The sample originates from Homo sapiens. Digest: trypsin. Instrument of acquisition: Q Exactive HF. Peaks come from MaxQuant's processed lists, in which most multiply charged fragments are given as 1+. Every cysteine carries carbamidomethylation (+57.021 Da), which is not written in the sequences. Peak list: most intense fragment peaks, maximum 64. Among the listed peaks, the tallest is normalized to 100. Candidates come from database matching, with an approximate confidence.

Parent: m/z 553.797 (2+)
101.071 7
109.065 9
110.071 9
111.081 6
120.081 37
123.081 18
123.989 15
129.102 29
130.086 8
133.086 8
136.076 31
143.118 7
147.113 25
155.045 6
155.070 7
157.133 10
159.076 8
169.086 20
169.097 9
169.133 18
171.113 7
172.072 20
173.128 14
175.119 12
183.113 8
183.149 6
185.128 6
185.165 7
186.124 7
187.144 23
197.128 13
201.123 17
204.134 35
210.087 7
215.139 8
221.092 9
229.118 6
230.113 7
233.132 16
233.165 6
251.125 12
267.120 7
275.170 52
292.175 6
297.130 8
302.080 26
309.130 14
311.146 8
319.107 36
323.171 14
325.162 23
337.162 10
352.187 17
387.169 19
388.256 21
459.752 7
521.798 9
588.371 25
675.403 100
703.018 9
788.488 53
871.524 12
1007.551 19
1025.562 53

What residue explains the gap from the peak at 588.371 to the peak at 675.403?
Spacing 87.032 -> serine (S), residue mass 87.032.

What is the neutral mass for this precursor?
The value is 1105.579 Da, the product of (m/z − 1.00728) and 2.

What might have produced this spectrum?
GNM[Oxidation]LSSLLAGK
Match probability: 99%

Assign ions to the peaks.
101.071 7 unknown
109.065 9 unknown
110.071 9 unknown
111.081 6 unknown
120.081 37 unknown
123.081 18 unknown
123.989 15 unknown
129.102 29 y1-H2O+
130.086 8 y1-NH3+
133.086 8 unknown
136.076 31 unknown
143.118 7 unknown
147.113 25 y1+
155.045 6 b2-NH3+
155.070 7 unknown
157.133 10 unknown
159.076 8 unknown
169.086 20 unknown
169.097 9 unknown
169.133 18 unknown
171.113 7 unknown
172.072 20 b2+
173.128 14 unknown
175.119 12 unknown
183.113 8 unknown
183.149 6 unknown
185.128 6 unknown
185.165 7 unknown
186.124 7 y2-H2O+
187.144 23 unknown
197.128 13 unknown
201.123 17 unknown
204.134 35 y2+
210.087 7 unknown
215.139 8 unknown
221.092 9 unknown
229.118 6 unknown
230.113 7 unknown
233.132 16 unknown
233.165 6 unknown
251.125 12 unknown
267.120 7 unknown
275.170 52 y3+
292.175 6 unknown
297.130 8 unknown
302.080 26 b3-NH3+
309.130 14 unknown
311.146 8 unknown
319.107 36 b3+
323.171 14 unknown
325.162 23 unknown
337.162 10 unknown
352.187 17 unknown
387.169 19 unknown
388.256 21 y4+
459.752 7 y9-NH3++
521.798 9 p-CH4SO++
588.371 25 y6+
675.403 100 y7+
703.018 9 unknown
788.488 53 y8+
871.524 12 y9-CH4SO+
1007.551 19 unknown
1025.562 53 unknown

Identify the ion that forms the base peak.
Identity of m/z 675.403: y7+ - the last 7 residues (SSLLAGK), charge 1+.

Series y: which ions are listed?
y1, y2, y3, y4, y6, y7 and y8.